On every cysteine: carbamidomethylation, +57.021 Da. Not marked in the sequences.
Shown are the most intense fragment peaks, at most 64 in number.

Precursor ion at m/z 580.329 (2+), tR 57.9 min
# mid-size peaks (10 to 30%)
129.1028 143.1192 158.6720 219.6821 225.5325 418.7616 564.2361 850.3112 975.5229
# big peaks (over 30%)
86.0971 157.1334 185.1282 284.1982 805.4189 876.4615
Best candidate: ALVALEEMRK
Chance of being right: 90%
Lower-ranked matches: none in contention
PTMs: none
Formula: C50H90N14O15S
Monoisotopic mass: 1158.6431 Da
Matched intensity: 77%
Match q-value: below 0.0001
Organism: Streptococcus pneumoniae
Precursor neutral mass: 1158.643 Da
Residues whose order the peaks leave open: A1-L2, L5-K10
Ions assigned:
imm(L/I): 86.0971
y1-18: 129.1028
a2: 157.1334
b2: 185.1282
b3: 284.1982
y6: 805.4189
y7: 876.4615
y8: 975.5229

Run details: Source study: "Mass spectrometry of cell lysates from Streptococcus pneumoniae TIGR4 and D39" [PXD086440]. Species listed for the study: Streptococcus pneumoniae TIGR4 and Streptococcus pneumoniae D39. Conditions of this sample: strain: D39; genotype: wild type; material: cell lysate; extract: size-exclusion fractions 4-5, >10 kDa, SDS-PAGE band. The proteins underwent trypsin digestion. Tandem mass spectra were obtained on Q Exactive HF.